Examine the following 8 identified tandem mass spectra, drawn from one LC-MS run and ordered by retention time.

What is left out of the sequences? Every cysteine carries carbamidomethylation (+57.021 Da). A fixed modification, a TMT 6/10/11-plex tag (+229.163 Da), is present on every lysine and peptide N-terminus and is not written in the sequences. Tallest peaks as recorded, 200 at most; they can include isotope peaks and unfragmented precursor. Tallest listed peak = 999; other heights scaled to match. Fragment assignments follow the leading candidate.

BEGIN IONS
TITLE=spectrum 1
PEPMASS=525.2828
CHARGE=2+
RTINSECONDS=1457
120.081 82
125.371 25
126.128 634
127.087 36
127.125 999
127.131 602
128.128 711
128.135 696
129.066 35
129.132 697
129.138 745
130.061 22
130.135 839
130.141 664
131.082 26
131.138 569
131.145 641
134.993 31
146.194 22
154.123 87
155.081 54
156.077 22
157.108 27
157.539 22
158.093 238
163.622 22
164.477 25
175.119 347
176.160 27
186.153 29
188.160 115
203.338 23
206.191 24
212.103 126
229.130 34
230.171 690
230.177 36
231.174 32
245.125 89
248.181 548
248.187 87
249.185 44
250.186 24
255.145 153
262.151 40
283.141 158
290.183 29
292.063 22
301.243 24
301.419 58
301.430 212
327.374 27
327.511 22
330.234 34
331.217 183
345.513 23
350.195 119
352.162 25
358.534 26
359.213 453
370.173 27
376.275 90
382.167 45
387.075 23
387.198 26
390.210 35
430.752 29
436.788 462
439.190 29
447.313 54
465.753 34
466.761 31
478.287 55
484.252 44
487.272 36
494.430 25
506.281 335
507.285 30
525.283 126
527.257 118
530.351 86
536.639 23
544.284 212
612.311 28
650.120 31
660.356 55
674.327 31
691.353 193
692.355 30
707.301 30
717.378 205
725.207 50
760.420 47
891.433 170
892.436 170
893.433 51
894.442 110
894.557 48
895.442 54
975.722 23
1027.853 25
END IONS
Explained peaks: 175.119 [y1 +R], 262.151 [y2 +S], 390.210 [y4 +GA], 544.284 [y6 +PG], 691.353 [y7 +F], 359.213 [b1 +E], 506.281 [b2 +F], 660.356 [b4 +PG], 717.378 [b5 +G], 157.108 [y1-H2O], 158.093 [y1-NH3], 245.125 [y2-NH3], 527.257 [y6-NH3], 674.327 [y7-NH3], 331.217 [a1], 478.287 [a2], 525.283 [parent++], 212.103 [internal-PGG], 283.141 [internal-PGGA], 370.173 [internal-PGGAS], 120.081 [imm(F)], 230.171 [intact tag], 126.128 [tag reporter], 127.125 [tag reporter], 127.131 [tag reporter], 128.128 [tag reporter], 128.135 [tag reporter], 129.132 [tag reporter], 129.138 [tag reporter], 130.135 [tag reporter], 130.141 [tag reporter], 131.138 [tag reporter], 131.145 [tag reporter], 231.174 [intact tag 13C], 507.285 [b2 13C], 692.355 [y7 13C]
Putative peptide: EFPGGASR - almost certain
Formula: C43[13C]4H73N12[15N]O14; Monoisotopic mass: 1048.5504 Da; Order taken from the database: P3-G4

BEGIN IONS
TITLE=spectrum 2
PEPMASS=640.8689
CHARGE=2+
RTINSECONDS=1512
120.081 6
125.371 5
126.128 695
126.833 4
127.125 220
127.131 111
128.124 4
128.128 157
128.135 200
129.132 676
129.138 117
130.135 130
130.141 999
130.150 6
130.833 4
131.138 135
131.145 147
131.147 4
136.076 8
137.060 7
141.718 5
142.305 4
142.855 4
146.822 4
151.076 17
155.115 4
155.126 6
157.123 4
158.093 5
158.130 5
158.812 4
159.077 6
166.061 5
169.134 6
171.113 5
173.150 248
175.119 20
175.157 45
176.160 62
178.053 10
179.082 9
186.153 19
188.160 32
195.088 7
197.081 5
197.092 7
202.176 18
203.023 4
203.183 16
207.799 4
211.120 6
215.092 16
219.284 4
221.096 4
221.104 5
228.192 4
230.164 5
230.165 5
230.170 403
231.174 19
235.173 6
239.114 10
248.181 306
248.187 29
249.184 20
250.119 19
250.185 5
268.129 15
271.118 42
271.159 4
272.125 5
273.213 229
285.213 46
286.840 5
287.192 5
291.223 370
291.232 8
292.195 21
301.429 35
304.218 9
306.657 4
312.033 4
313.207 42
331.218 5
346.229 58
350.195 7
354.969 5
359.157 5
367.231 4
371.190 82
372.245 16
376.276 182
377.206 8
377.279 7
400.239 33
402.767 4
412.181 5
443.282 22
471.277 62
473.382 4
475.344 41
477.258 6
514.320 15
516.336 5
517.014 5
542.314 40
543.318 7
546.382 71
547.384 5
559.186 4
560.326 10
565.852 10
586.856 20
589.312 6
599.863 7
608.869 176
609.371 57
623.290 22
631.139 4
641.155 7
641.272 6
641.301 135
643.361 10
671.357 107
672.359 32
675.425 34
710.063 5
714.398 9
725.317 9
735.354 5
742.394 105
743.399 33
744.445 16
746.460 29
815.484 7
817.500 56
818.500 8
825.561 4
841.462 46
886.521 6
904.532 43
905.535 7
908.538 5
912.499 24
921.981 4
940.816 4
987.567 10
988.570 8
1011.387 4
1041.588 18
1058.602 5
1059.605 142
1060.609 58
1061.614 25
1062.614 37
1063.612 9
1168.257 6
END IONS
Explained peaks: 376.276 [y1 +K], 475.344 [y2 +V], 546.382 [y3 +A], 675.425 [y4 +E], 746.460 [y5 +A], 817.500 [y6 +A], 904.532 [y7 +S], 377.206 [b1 +M[Oxidation]], 735.354 [b5], 886.521 [y7-H2O], 400.239 [b2-CH4SO], 471.277 [b3-CH4SO], 542.314 [b4-CH4SO], 671.357 [b5-CH4SO], 742.394 [b6-CH4SO], 841.462 [b7-CH4SO], 608.869 [parent-CH4SO++], 230.170 [intact tag], 126.128 [tag reporter], 127.125 [tag reporter], 127.131 [tag reporter], 128.124 [tag reporter], 128.128 [tag reporter], 128.135 [tag reporter], 129.132 [tag reporter], 129.138 [tag reporter], 130.135 [tag reporter], 130.141 [tag reporter], 131.138 [tag reporter], 131.145 [tag reporter], 131.147 [tag reporter], 231.174 [intact tag 13C], 377.279 [y1 13C], 543.318 [b4-CH4SO 13C], 547.384 [y3 13C], 609.371 [parent-CH4SO++ 13C], 672.359 [b5-CH4SO 13C], 743.399 [b6-CH4SO 13C], 818.500 [y6 13C], 905.535 [y7 13C]
Putative peptide: M[Oxidation]SAAEAVK - highly likely
Formula: C49[13C]8H99N11[15N]2O17S; Monoisotopic mass: 1279.7212 Da; Order taken from the database: none

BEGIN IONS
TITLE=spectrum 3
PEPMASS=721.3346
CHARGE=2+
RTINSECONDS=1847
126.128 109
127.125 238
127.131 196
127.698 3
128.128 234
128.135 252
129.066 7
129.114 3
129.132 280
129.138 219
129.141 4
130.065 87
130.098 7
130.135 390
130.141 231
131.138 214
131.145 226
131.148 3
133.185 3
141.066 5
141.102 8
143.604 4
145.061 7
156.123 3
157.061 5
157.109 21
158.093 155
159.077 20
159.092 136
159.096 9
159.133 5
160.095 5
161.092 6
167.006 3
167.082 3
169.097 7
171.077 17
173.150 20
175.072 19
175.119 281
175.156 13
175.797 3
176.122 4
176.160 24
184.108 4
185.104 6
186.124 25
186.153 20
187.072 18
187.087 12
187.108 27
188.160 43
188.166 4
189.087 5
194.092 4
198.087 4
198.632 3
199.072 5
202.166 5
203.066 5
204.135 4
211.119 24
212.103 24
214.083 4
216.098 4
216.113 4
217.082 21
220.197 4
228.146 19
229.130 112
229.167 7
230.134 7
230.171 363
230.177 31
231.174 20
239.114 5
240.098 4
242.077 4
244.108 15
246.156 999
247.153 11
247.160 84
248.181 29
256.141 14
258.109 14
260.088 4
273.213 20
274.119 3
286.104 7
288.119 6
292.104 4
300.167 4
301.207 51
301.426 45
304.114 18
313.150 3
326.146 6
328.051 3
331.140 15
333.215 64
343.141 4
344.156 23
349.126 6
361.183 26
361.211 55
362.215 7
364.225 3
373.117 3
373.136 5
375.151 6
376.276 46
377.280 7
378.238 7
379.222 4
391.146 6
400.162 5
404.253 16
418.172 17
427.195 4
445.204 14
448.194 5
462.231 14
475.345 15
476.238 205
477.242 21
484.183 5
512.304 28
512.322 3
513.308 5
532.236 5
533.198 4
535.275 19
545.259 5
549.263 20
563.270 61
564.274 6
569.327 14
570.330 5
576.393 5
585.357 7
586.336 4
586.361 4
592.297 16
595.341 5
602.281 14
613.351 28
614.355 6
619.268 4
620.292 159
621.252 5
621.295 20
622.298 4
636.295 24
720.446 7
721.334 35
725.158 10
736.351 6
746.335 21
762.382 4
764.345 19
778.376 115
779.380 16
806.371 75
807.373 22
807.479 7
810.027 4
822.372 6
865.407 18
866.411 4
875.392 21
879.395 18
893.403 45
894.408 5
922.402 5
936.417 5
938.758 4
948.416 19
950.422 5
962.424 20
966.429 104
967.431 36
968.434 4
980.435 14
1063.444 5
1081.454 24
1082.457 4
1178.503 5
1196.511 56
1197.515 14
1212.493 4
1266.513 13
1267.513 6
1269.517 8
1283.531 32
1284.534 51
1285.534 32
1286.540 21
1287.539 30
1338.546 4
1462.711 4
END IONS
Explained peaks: 175.119 [y1 +R], 246.156 [y2 +A], 361.183 [y3 +D], 462.231 [y4 +T], 549.263 [y5 +S], 636.295 [y6 +S], 822.372 [y7 +W], 879.395 [y8 +G], 966.429 [y9 +S], 1081.454 [y10 +D], 361.211 [b1 +M], 476.238 [b2 +D], 563.270 [b3 +S], 620.292 [b4 +G], 806.371 [b5 +W], 893.403 [b6 +S], 980.435 [b7 +S], 1196.511 [b9 +TD], 157.109 [y1-H2O], 158.093 [y1-NH3], 228.146 [y2-H2O], 229.130 [y2-NH3], 344.156 [y3-NH3], 445.204 [y4-NH3], 532.236 [y5-NH3], 619.268 [y6-NH3], 948.416 [y9-H2O], 1063.444 [y10-H2O], 545.259 [b3-H2O], 602.281 [b4-H2O], 875.392 [b6-H2O], 962.424 [b7-H2O], 1178.503 [b9-H2O], 333.215 [a1], 535.275 [a3], 592.297 [a4], 778.376 [a5], 865.407 [a6], 721.334 [parent++], 145.061 [internal-SG], 157.061 [internal-SS-H2O], 159.077 [internal-DA-CO], 161.092 [internal-ST-CO], 171.077 [internal-ST-H2O], 175.072 [internal-SS], 187.072 [internal-DA], 189.087 [internal-ST], 199.072 [internal-TD-H2O], 203.066 [internal-DS], 216.113 [internal-GW-CO], 217.082 [internal-TD], 242.077 [internal-DSG-H2O], 244.108 [internal-GW], 260.088 [internal-DSG], 274.119 [internal-WS], 286.104 [internal-STD-H2O], 288.119 [internal-TDA], 304.114 [internal-STD], 331.140 [internal-SGW], 375.151 [internal-STDA], 391.146 [internal-SSTD], 418.172 [internal-SGWS], 129.114 [imm(R)], 159.092 [imm(W)], 230.171 [intact tag], 126.128 [tag reporter], 127.125 [tag reporter], 127.131 [tag reporter], 128.128 [tag reporter], 128.135 [tag reporter], 129.132 [tag reporter], 129.138 [tag reporter], 129.141 [tag reporter], 130.135 [tag reporter], 130.141 [tag reporter], 131.138 [tag reporter], 131.145 [tag reporter], 131.148 [tag reporter], 159.096 [y1-NH3 13C], 160.095 [imm(W) 13C], 176.122 [y1 13C], 230.134 [y2-NH3 13C], 231.174 [intact tag 13C], 247.160 [y2 13C], 362.215 [b1 13C], 477.242 [b2 13C], 564.274 [b3 13C], 621.295 [b4 13C], 622.298 [b4 13C2], 779.380 [a5 13C], 807.373 [b5 13C], 866.411 [a6 13C], 894.408 [b6 13C], 967.431 [y9 13C], 968.434 [y9 13C2], 1082.457 [y10 13C], 1197.515 [b9 13C]
Putative peptide: MDSGWSSTDAR - almost certain
Formula: C56[13C]4H93N16[15N]O22S; Monoisotopic mass: 1440.6506 Da; Order taken from the database: none

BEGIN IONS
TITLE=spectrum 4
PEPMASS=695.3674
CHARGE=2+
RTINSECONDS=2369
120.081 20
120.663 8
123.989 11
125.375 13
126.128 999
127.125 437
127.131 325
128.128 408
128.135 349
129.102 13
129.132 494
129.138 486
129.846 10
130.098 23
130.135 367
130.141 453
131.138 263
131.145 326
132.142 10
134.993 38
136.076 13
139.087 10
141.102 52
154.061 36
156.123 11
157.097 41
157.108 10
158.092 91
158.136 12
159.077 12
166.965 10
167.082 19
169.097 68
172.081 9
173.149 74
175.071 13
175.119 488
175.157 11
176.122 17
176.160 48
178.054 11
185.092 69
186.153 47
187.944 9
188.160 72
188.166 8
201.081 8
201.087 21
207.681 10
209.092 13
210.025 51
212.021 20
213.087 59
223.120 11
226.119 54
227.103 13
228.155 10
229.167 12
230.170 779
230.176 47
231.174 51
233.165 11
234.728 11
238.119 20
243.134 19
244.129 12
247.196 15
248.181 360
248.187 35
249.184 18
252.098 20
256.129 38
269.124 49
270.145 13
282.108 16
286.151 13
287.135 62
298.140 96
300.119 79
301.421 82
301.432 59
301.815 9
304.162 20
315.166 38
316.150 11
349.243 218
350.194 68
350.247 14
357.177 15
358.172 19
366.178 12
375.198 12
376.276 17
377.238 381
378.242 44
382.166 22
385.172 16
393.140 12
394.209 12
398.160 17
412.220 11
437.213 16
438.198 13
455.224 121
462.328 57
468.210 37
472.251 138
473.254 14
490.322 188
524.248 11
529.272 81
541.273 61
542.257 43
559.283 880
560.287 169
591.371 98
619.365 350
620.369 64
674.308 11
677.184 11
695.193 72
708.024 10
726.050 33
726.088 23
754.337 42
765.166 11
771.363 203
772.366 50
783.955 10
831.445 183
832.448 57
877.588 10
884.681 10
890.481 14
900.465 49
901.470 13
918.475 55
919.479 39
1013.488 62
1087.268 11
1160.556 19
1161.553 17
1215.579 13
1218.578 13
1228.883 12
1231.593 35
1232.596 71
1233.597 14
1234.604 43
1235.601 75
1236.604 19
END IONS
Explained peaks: 175.119 [y1 +R], 304.162 [y2 +E], 375.198 [y3 +A], 472.251 [y4 +P], 559.283 [y5 +S], 674.308 [y6 +D], 771.363 [y7 +P], 1013.488 [y9 +IE], 377.238 [b1 +F], 490.322 [b2 +I], 619.365 [b3 +E], 831.445 [b5 +PD], 918.475 [b6 +S], 157.108 [y1-H2O], 158.092 [y1-NH3], 286.151 [y2-H2O], 287.135 [y2-NH3], 358.172 [y3-NH3], 455.224 [y4-NH3], 541.273 [y5-H2O], 542.257 [y5-NH3], 754.337 [y7-NH3], 900.465 [b6-H2O], 349.243 [a1], 462.328 [a2], 591.371 [a3], 890.481 [a6], 141.102 [internal-PA-CO], 157.097 [internal-SP-CO], 167.082 [internal-SP-H2O], 169.097 [internal-PA], 185.092 [internal-SP], 201.087 [internal-AE], 209.092 [internal-EP-H2O], 213.087 [internal-PD], 227.103 [internal-EP], 238.119 [internal-SPA-H2O], 243.134 [internal-IE], 256.129 [internal-SPA], 282.108 [internal-PDS-H2O], 298.140 [internal-PAE], 300.119 [internal-PDS], 385.172 [internal-SPAE], 468.210 [internal-PDSPA], 120.081 [imm(F)], 230.170 [intact tag], 126.128 [tag reporter], 127.125 [tag reporter], 127.131 [tag reporter], 128.128 [tag reporter], 128.135 [tag reporter], 129.132 [tag reporter], 129.138 [tag reporter], 130.135 [tag reporter], 130.141 [tag reporter], 131.138 [tag reporter], 131.145 [tag reporter], 132.142 [tag reporter 13C], 176.122 [y1 13C], 231.174 [intact tag 13C], 350.247 [a1 13C], 378.242 [b1 13C], 473.254 [y4 13C], 560.287 [y5 13C], 620.369 [b3 13C], 772.366 [y7 13C], 832.448 [b5 13C], 901.470 [b6-H2O 13C], 919.479 [b6 13C]
Putative peptide: FIEPDSPAER - almost certain
Formula: C59[13C]4H97N14[15N]O20; Monoisotopic mass: 1388.7139 Da; Order taken from the database: none

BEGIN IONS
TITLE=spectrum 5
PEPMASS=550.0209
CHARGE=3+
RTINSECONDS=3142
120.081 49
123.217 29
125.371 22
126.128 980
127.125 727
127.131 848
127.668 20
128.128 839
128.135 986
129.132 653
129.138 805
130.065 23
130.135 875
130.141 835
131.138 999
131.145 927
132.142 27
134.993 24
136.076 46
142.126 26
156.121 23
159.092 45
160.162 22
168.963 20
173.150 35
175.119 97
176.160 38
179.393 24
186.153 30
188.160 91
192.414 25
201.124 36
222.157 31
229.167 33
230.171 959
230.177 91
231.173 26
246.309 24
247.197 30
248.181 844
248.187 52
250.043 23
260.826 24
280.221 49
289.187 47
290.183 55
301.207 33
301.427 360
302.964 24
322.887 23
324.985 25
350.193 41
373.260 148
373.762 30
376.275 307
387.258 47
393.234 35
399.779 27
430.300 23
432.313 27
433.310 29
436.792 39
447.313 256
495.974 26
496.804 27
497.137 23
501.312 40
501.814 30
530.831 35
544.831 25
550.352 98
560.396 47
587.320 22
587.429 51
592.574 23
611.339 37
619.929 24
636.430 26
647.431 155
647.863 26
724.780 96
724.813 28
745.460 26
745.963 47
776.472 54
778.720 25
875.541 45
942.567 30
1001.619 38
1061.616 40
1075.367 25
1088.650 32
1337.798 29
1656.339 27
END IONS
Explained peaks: 376.275 [y1 +K], 447.313 [y2 +A], 560.396 [y3 +I], 647.431 [y4 +S], 776.472 [y5 +E], 875.541 [y6 +V], 1061.616 [y7 +W], 587.429 [b1 +K], 387.258 [b2++ +W], 436.792 [b3++ +V], 1001.619 [b4 +E], 501.312 [b4++], 1088.650 [b5 +S], 544.831 [b5++], 159.092 [imm(W)], 230.171 [intact tag], 126.128 [tag reporter], 127.125 [tag reporter], 127.131 [tag reporter], 128.128 [tag reporter], 128.135 [tag reporter], 129.132 [tag reporter], 129.138 [tag reporter], 130.135 [tag reporter], 130.141 [tag reporter], 131.138 [tag reporter], 131.145 [tag reporter], 132.142 [tag reporter 13C], 231.173 [intact tag 13C], 501.814 [b4++ 13C]
Putative peptide: KWVESIAK - almost certain
Formula: C69[13C]12H133N14[15N]3O18; Monoisotopic mass: 1647.0328 Da; Order taken from the database: none

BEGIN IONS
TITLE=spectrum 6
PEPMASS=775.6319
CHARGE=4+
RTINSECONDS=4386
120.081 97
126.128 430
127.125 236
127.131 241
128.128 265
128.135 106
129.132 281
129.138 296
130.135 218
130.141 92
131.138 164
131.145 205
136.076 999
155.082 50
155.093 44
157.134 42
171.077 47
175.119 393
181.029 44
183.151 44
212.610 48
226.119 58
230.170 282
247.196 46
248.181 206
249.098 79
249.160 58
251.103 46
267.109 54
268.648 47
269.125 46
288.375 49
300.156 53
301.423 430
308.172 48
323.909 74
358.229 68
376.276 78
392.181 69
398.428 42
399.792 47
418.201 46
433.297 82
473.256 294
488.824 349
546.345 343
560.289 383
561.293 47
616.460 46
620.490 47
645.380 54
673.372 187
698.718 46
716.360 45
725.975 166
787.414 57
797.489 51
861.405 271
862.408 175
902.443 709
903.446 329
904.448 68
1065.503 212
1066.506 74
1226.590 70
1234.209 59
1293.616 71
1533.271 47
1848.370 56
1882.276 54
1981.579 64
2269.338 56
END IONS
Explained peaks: 175.119 [y1 +R], 861.405 [y9], 358.229 [b1 +Q], 473.256 [b2 +D], 560.289 [b3 +S], 673.372 [b4 +L], 787.414 [b5 +N], 902.443 [b6 +D], 1065.503 [b7 +Y], 1293.616 [b9 +LD], 645.380 [a4], 155.082 [internal-GP], 226.119 [internal-GPA], 249.098 [internal-EH-H2O], 267.109 [internal-EH], 269.125 [internal-NGP], 300.156 [internal-LDA], 392.181 [internal-DYL], 136.076 [imm(Y)], 230.170 [intact tag], 126.128 [tag reporter], 127.125 [tag reporter], 127.131 [tag reporter], 128.128 [tag reporter], 128.135 [tag reporter], 129.132 [tag reporter], 129.138 [tag reporter], 130.135 [tag reporter], 130.141 [tag reporter], 131.138 [tag reporter], 131.145 [tag reporter], 561.293 [b3 13C], 862.408 [y9 13C], 903.446 [b6 13C], 904.448 [b6 13C2], 1066.506 [b7 13C]
Putative peptide: QDSLNDYLDAIEHNGPARPGAASSSER - highly likely
Formula: C126[13C]4H204N39[15N]O48; Monoisotopic mass: 3098.4856 Da; Order taken from the database: L8-D9, A10-R18, P19-E26

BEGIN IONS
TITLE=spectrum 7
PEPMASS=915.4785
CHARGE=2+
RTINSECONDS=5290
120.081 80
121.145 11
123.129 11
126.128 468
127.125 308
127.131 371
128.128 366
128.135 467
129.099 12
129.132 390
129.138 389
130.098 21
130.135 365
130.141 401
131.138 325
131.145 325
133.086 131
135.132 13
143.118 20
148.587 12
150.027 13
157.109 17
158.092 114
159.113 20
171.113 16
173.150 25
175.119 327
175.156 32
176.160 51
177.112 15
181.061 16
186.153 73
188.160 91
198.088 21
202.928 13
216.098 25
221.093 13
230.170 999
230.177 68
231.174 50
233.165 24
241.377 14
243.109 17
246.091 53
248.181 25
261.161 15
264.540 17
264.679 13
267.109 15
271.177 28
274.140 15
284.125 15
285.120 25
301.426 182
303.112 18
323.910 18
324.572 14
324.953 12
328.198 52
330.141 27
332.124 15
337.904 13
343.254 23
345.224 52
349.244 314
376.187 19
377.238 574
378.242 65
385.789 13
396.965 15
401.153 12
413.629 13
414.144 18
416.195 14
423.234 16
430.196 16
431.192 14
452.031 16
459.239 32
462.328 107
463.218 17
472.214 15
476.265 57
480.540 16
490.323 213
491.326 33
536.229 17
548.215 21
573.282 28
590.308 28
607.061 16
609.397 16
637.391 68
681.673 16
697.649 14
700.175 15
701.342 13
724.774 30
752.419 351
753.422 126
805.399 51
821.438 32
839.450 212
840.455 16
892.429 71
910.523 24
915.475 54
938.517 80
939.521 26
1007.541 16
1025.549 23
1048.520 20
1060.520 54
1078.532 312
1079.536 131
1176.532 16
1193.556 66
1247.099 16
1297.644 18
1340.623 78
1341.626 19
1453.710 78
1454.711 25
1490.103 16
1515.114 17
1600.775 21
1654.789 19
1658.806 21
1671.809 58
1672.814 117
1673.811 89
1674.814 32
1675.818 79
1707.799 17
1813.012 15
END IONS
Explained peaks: 175.119 [y1 +R], 345.224 [y3 +GL], 476.265 [y4 +M], 590.308 [y5 +N], 805.399 [y7 +SQ], 892.429 [y8 +S], 1078.532 [y10 +SV], 1193.556 [y11 +D], 1340.623 [y12 +F], 1453.710 [y13 +L], 377.238 [b1 +F], 490.323 [b2 +L], 637.391 [b3 +F], 752.419 [b4 +D], 839.450 [b5 +S], 938.517 [b6 +V], 1025.549 [b7 +S], 157.109 [y1-H2O], 158.092 [y1-NH3], 271.177 [y2-NH3], 328.198 [y3-NH3], 459.239 [y4-NH3], 573.282 [y5-NH3], 701.342 [y6-NH3], 1060.520 [y10-H2O], 1176.532 [y11-NH3], 821.438 [b5-H2O], 1007.541 [b7-H2O], 349.244 [a1], 462.328 [a2], 609.397 [a3], 910.523 [a6], 915.475 [parent++], 143.118 [internal-GL-CO], 171.113 [internal-GL], 198.088 [internal-SQ-H2O], 216.098 [internal-SQ], 233.165 [internal-LF-CO], 243.109 [internal-QN], 246.091 [internal-NM], 261.161 [internal-LF], 274.140 [internal-SVS], 303.112 [internal-NMG], 330.141 [internal-SQN], 376.187 [internal-LFD], 416.195 [internal-NMGL], 463.218 [internal-LFDS], 120.081 [imm(F)], 230.170 [intact tag], 126.128 [tag reporter], 127.125 [tag reporter], 127.131 [tag reporter], 128.128 [tag reporter], 128.135 [tag reporter], 129.132 [tag reporter], 129.138 [tag reporter], 130.135 [tag reporter], 130.141 [tag reporter], 131.138 [tag reporter], 131.145 [tag reporter], 231.174 [intact tag 13C], 378.242 [b1 13C], 491.326 [b2 13C], 753.422 [b4 13C], 840.455 [b5 13C], 939.521 [b6 13C], 1079.536 [y10 13C], 1341.626 [y12 13C], 1454.711 [y13 13C]
Putative peptide: FLFDSVSSQNMGLR - almost certain
Formula: C78[13C]4H129N20[15N]O24S; Monoisotopic mass: 1828.9345 Da; Order taken from the database: S8-Q9, G12-L13

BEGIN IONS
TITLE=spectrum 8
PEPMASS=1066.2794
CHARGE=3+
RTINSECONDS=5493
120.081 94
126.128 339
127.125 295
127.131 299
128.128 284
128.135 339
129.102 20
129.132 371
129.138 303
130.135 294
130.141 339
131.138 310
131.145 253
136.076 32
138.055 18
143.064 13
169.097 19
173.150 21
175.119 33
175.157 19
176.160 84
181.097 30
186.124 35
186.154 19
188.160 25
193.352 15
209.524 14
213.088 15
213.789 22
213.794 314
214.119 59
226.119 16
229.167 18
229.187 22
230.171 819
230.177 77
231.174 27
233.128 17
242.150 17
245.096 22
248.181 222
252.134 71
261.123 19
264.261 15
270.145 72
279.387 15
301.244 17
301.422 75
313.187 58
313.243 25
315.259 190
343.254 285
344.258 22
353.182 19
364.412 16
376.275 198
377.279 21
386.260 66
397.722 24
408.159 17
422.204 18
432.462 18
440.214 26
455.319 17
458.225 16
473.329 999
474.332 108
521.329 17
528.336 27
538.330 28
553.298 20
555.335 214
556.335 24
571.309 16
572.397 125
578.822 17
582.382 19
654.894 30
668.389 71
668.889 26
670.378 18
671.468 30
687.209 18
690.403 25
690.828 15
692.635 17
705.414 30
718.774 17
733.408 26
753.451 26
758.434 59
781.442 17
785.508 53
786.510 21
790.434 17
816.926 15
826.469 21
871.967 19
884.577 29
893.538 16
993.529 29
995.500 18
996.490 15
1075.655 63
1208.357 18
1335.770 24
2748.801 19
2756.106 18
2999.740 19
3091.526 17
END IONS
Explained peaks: 376.275 [y1 +K], 473.329 [y2 +P], 572.397 [y3 +V], 671.468 [y4 +V], 785.508 [y5 +N], 884.577 [y6 +V], 343.254 [b1 +L], 555.335 [b3 +PD], 1075.655 [b5 +YK], 538.330 [b5++], 1335.770 [b7 +PY], 668.389 [b7++], 790.434 [b9++ +PM[Oxidation]], 871.967 [b10++ +Y], 455.319 [y2-H2O], 315.259 [a1], 169.097 [internal-PA], 186.124 [internal-VN-CO], 213.088 [internal-PD], 214.119 [internal-VN], 233.128 [internal-PY-CO], 245.096 [internal-PM[Oxidation]], 252.134 [internal-PAT-H2O], 261.123 [internal-PY], 270.145 [internal-PAT], 313.187 [internal-VNV], 408.159 [internal-YPM[Oxidation]], 458.225 [internal-PATTS], 521.329 [internal-YK], 571.309 [internal-PATTSL], 733.408 [internal-PDYK], 781.442 [internal-YKPY], 993.529 [internal-PDYKPY], 136.076 [imm(Y)], 230.171 [intact tag], 126.128 [tag reporter], 127.125 [tag reporter], 127.131 [tag reporter], 128.128 [tag reporter], 128.135 [tag reporter], 129.132 [tag reporter], 129.138 [tag reporter], 130.135 [tag reporter], 130.141 [tag reporter], 131.138 [tag reporter], 131.145 [tag reporter], 231.174 [intact tag 13C], 344.258 [b1 13C], 377.279 [y1 13C], 474.332 [y2 13C], 556.335 [b3 13C], 668.889 [b7++ 13C], 786.510 [y5 13C]
Putative peptide: LPDYKPYPM[Oxidation]YPATTSLVNVVPK - highly likely
Formula: C142[13C]12H241N28[15N]3O39S; Monoisotopic mass: 3195.7862 Da; Order taken from the database: P2-D3, Y4-K5, P6-Y7, P8-M9, P11-L16

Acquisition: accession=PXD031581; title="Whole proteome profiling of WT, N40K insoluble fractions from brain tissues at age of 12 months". Species sampled: Mus musculus. Recorded for this sample: run type: fraction series; material: hippocampus; time: 12 months of age; extract: RIPA-insoluble fraction (8 M urea, 2% SDS); tmt mix: wild type and N40K transgenic; fraction: 35. Digested with trypsin. The fragmentation method was HCD, and the measurements were made on Q Exactive HF.